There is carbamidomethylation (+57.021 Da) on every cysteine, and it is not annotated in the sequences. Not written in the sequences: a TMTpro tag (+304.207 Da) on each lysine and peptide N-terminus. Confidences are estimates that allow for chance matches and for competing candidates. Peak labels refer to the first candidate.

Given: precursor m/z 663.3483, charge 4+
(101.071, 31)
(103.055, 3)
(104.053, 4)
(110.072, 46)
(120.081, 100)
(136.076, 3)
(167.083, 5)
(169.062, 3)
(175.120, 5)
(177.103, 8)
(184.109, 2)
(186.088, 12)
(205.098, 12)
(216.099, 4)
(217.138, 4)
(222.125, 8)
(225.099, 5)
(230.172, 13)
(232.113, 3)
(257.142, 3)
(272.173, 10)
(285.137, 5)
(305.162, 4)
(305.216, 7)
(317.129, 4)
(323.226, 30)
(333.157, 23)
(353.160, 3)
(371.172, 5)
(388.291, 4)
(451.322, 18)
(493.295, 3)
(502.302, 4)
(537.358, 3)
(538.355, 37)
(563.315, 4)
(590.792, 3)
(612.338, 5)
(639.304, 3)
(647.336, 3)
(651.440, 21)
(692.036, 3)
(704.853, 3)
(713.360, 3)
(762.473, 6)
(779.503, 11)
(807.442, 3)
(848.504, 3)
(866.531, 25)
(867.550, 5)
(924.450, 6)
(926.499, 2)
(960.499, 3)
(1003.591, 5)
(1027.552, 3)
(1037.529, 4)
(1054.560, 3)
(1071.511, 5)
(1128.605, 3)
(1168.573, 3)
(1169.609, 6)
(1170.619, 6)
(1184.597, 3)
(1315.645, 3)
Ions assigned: 451.322 is y1 +K; 538.355 is y2 +S; 651.440 is y3 +I; 779.503 is y4 +Q; 866.531 is y5 +S; 1003.591 is y6 +H; 502.302 is y6++; 762.473 is y4-NH3; 493.295 is y6-H2O++; 186.088 is internal GQ; 216.099 is internal SQ; 225.099 is internal HS; 257.142 is internal FH-CO; 285.137 is internal FH; 317.129 is internal GQM; 353.160 is internal HSQ; 101.071 is immonium Q; 104.053 is immonium M; 110.072 is immonium H; 120.081 is immonium F; 305.216 is intact tag
Match: FGQMLGSNMTEFHSQISK (good)
Modified residues: only the fixed ones; Formula: C104[13C]14H186N26[15N]4O34S2; Monoisotopic mass: 2649.3540 Da; Explained intensity: 60%; Bonds covered: 6 of 17; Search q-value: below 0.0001; Protein: Cytoplasmic dynein 1 heavy chain 1 (Dync1h1, Q9JHU4); Taxon: Mus musculus; Residues the ladder does not order: F1-F12

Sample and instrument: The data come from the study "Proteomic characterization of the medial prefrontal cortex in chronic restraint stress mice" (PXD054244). Source species: Mus musculus. Sample conditions: material: medial prefrontal cortex. Digestion: trypsin. The measurements were made on Orbitrap Fusion Lumos.